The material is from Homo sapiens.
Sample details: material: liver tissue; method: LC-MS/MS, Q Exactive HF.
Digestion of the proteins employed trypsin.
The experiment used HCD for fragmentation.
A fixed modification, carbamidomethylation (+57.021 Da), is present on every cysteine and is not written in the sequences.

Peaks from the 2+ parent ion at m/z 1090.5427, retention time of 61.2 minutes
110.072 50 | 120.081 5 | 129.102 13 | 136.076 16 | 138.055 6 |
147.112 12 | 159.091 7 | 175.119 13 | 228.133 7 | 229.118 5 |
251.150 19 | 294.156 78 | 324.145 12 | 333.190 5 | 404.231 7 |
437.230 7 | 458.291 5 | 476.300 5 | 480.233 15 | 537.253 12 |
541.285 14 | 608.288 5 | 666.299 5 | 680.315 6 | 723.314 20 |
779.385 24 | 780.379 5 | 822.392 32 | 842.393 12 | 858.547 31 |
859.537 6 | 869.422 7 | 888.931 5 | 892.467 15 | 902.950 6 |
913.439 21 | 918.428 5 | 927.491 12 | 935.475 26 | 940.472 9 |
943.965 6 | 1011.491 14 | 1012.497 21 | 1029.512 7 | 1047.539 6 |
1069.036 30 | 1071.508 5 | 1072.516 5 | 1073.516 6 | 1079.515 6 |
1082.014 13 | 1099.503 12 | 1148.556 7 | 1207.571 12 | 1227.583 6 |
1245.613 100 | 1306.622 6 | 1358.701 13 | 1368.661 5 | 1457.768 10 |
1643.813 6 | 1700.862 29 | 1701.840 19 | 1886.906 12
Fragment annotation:
147.112	y1
333.190	y2
404.231	y3
541.285	y4
869.422	y7
940.472	y8
1011.491	y9
1148.556	y10
1245.613	y11
1358.701	y12
1457.768	y13
1643.813	y15
1700.862	y16
1886.906	y17
943.965	y17 2+
1012.497	y18 2+
294.156	b2
480.233	b3
537.253	b4
723.314	b6
822.392	b7
935.475	b8
888.931	b16 2+
780.379	y6-H2O
1227.583	y11-H2O
129.102	a1
1082.014	parent-NH3 2+
229.118	EV internal
324.145	HW internal
110.072	immonium H
159.091	immonium W
Call: [+43.0058]-LHWGGEVIPHAAAQEHAWK (99%)
Modified residues: carbamylation on the N-terminus
Chemical formula: C100H142N30O26
Calculated mass: 2179.0712 Da
Cleavages seen: 15 of 18
Protein: Bile acid-CoA:amino acid N-acyltransferase (BAAT, Q14032)
Location: 382-400
Protein's organism: Homo sapiens
Residues the ladder does not order: G5-E6, A13-E15